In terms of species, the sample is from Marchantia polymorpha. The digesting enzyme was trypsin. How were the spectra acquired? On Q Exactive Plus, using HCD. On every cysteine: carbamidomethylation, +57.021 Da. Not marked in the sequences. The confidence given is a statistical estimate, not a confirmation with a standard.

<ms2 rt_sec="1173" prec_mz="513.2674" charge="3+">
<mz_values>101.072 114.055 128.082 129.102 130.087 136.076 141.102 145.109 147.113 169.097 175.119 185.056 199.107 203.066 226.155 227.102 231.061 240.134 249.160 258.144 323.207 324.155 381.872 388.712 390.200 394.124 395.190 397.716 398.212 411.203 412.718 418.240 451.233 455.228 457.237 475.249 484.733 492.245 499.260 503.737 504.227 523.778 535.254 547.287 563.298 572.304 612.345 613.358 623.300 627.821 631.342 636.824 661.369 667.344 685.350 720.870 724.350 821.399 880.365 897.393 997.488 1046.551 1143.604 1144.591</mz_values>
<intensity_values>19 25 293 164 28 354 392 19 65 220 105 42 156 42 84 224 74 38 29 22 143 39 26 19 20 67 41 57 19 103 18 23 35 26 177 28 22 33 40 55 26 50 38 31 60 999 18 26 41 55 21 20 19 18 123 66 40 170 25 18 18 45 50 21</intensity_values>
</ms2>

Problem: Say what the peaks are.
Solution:
mz,ion
147.113,y1
623.300,y6
724.350,y7
821.399,y8
411.203,y8++
475.249,y9++
1046.551,y10
523.778,y10++
1143.604,y11
572.304,y11++
636.824,y12++
685.350,y13++
457.237,y13+++
720.870,y14++
169.097,b2
395.190,b4
492.245,b5
129.102,y1-H2O
130.087,y1-NH3
258.144,y2-NH3
563.298,y11-H2O++
627.821,y12-H2O++
141.102,a2
199.107,int. PT
226.155,int. PK
227.102,int. PE
323.207,int. PPK
324.155,int. PEP
101.072,imm(Q)

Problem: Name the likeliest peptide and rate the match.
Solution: PAPEPPKPTSSSSQK
Confidence in the match: 99%